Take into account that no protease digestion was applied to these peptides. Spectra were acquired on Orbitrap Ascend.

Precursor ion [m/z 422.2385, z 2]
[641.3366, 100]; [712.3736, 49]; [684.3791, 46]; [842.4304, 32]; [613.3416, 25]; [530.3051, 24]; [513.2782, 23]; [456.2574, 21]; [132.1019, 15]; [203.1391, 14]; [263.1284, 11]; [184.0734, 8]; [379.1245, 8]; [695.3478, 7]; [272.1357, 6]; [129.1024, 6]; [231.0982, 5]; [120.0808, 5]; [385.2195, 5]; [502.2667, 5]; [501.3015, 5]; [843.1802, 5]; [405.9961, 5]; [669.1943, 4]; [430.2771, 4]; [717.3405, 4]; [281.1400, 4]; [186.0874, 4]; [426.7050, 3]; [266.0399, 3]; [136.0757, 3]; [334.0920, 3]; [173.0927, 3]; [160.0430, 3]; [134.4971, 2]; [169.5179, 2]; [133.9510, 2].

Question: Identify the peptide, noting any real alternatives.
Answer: RDIAGQAL
P(correct): 99%
Close rivals: none

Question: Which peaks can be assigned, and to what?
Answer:
| m/z | ion |
|---|---|
| 132.1019 | y1 |
| 203.1391 | y2 |
| 272.1357 | b2 |
| 385.2195 | b3 |
| 456.2574 | b4 |
| 513.2782 | b5 |
| 641.3366 | b6 |
| 712.3736 | b7 |
| 695.3478 | b7-NH3 |
| 613.3416 | a6 |
| 684.3791 | a7 |
| 186.0874 | int GQ |

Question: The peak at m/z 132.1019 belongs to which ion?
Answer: m/z 132.1019 represents y1, namely the last residue (L), charge 1+.